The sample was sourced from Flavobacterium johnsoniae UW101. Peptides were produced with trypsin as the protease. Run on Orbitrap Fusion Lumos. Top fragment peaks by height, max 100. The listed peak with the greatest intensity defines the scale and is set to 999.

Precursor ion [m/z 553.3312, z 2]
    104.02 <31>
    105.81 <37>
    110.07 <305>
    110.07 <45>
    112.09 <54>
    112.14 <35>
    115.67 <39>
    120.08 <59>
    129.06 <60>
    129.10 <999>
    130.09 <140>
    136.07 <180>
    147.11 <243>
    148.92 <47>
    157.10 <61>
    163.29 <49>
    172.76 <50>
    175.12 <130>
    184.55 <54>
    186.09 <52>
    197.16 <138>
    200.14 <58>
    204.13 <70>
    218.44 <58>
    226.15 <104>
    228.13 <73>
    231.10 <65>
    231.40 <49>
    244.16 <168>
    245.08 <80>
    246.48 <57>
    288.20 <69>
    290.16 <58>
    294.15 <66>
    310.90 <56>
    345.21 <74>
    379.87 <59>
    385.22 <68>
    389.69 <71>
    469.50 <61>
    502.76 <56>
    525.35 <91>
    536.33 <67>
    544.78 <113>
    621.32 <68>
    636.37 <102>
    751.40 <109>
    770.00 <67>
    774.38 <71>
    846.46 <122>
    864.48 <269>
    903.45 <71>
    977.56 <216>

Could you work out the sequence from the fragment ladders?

The 2+ precursor ion, m/z 553.3312, has neutral mass 1104.648 Da.

y series, C-terminal residue first, counted from water plus a proton (19.018):
y1 147.11: +128.09 = K
y2 244.16: +97.05 = P
y3 345.21: +101.05 = T
y5 636.37: +291.16 = maybe K + Y; order not shown
y6 751.40: +115.03 = D
y7 864.48: +113.08 = L/I
y8 977.56: +113.08 = L/I
What is left from the last y ion to MH+: 128.10 = K

So far the sequence reads KLLD[291.16 Da]TPK, with masses in place of the unread parts. L is written for L/I.

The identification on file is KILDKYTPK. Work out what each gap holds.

- KY: calculated 291.158, observed 291.16
Whole peptide: calculated 1104.654 Da, measured 1104.648.

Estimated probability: 99%
Annotated peaks: 129.10 is y1-H2O; 130.09 is y1-NH3; 136.07 is immonium Y; 147.11 is y1; 226.15 is y2-H2O; 244.16 is y2; 345.21 is y3; 636.37 is y5; 751.40 is y6; 846.46 is y7-H2O; 864.48 is y7; 977.56 is y8